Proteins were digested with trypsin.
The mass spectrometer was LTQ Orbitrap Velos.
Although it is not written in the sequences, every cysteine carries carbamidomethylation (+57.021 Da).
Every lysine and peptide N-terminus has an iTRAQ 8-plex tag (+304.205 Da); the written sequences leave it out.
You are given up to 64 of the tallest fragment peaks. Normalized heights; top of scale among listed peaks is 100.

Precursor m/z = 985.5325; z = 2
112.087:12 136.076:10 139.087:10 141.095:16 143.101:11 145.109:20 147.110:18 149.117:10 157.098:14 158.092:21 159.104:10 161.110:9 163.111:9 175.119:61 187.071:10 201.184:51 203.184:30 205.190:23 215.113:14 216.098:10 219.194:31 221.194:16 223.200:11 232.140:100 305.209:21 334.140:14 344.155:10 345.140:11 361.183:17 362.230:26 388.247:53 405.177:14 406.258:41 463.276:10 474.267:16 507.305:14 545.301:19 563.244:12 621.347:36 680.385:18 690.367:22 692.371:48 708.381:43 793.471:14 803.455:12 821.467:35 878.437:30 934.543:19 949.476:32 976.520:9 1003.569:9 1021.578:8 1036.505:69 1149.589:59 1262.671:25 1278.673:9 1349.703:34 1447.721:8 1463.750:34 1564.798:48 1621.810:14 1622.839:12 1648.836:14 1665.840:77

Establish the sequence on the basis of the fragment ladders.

The precursor, m/z 985.5325 with charge state 2+, has neutral mass 1969.050 Da.

The y-ion series, read from the C-terminus, with a start of 19.018 (water plus a proton):
y1 175.119: +156.101 = R
y2 232.140: +57.021 = G
y3 361.183: +129.043 = E
y4 474.267: +113.084 = L/I
y5 545.301: +71.034 = A
y6 692.371: +147.070 = F
y(n) 878.437: +186.066 = a gap that could be W, or A + D, or E + G
y(n) 949.476: +71.039 = A
y(n) 1036.505: +87.029 = S
y(n) 1149.589: +113.084 = L/I
y(n) 1262.671: +113.082 = L/I
y(n) 1349.703: +87.032 = S
y(n) 1463.750: +114.047 = N
y(n) 1564.798: +101.048 = T
Final y -> MH+: 405.26 = T with the terminal +304.21

Here is the b series, read from the N-terminus and starting from a proton (1.007):
b1 406.258: +405.251 = T with the terminal +304.21
b2 507.305: +101.047 = T
b3 621.347: +114.042 = N
b4 708.381: +87.034 = S
b5 821.467: +113.086 = L/I
b6 934.543: +113.076 = L/I
b7 1021.578: +87.035 = S
b(n) 1278.673: +257.095 = a gap that could be C(+57.02) + P, or E + Q

Together the steps give TTNSLLSA[gap 186.066]FALEGR, with each open stretch written as its mass. I and L are not distinguished.

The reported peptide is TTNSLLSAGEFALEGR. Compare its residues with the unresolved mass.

186.066 Da is GE, whose residues add up to 186.064.
The peptide's calculated mass is 1969.042 Da.

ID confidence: 99%
Annotation: [(112.087, "imm R-NH3"), (158.092, "y1-NH3"), (175.119, "y1"), (187.071, "GE internal"), (215.113, "y2-NH3"), (216.098, "TN internal"), (232.140, "y2"), (334.140, "GEF internal"), (344.155, "y3-NH3"), (345.140, "SAGE internal"), (361.183, "y3"), (405.177, "AGEF internal"), (406.258, "b1"), (474.267, "y4"), (507.305, "b2"), (545.301, "y5"), (621.347, "b3"), (680.385, "a4"), (690.367, "b4-H2O"), (692.371, "y6"), (708.381, "b4"), (793.471, "a5"), (803.455, "b5-H2O"), (821.467, "b5"), (878.437, "y8"), (934.543, "b6"), (949.476, "y9"), (976.520, "parent-H2O++"), (1003.569, "b7-H2O"), (1021.578, "b7"), (1036.505, "y10"), (1149.589, "y11"), (1262.671, "y12"), (1278.673, "b10"), (1349.703, "y13"), (1463.750, "y14"), (1564.798, "y15")]